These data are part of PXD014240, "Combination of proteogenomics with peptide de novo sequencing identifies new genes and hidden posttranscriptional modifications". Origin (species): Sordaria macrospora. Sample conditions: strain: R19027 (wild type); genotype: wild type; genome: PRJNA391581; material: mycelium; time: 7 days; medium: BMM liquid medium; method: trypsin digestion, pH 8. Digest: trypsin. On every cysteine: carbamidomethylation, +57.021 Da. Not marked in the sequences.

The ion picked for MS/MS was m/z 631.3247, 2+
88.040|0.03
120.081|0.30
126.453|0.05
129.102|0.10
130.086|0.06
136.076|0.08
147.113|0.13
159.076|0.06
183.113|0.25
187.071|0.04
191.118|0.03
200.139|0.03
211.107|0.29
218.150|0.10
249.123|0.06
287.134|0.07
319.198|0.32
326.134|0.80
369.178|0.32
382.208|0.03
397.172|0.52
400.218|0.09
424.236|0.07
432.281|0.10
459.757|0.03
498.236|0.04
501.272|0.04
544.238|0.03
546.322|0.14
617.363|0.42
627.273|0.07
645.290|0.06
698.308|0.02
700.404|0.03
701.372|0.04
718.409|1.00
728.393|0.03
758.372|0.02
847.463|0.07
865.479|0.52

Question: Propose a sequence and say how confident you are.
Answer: (-17.03)-QVDAFTANITAK - 0.99

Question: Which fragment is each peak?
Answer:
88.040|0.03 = immonium D
120.081|0.30 = immonium F
126.453|0.05 = n/a
129.102|0.10 = y1-H2O
130.086|0.06 = y1-NH3
136.076|0.08 = n/a
147.113|0.13 = y1
159.076|0.06 = int(DA-CO)
183.113|0.25 = a2
187.071|0.04 = int(DA)
191.118|0.03 = n/a
200.139|0.03 = y2-H2O
211.107|0.29 = b2
218.150|0.10 = y2
249.123|0.06 = int(FT)
287.134|0.07 = int(TAN)
319.198|0.32 = y3
326.134|0.80 = b3
369.178|0.32 = a4
382.208|0.03 = n/a
397.172|0.52 = b4
400.218|0.09 = int(TANI)
424.236|0.07 = y8-H2O++
432.281|0.10 = y4
459.757|0.03 = y9-H2O++
498.236|0.04 = n/a
501.272|0.04 = n/a
544.238|0.03 = b5
546.322|0.14 = y5
617.363|0.42 = y6
627.273|0.07 = b6-H2O
645.290|0.06 = b6
698.308|0.02 = b7-H2O
700.404|0.03 = y7-H2O
701.372|0.04 = n/a
718.409|1.00 = y7
728.393|0.03 = n/a
758.372|0.02 = n/a
847.463|0.07 = y8-H2O
865.479|0.52 = y8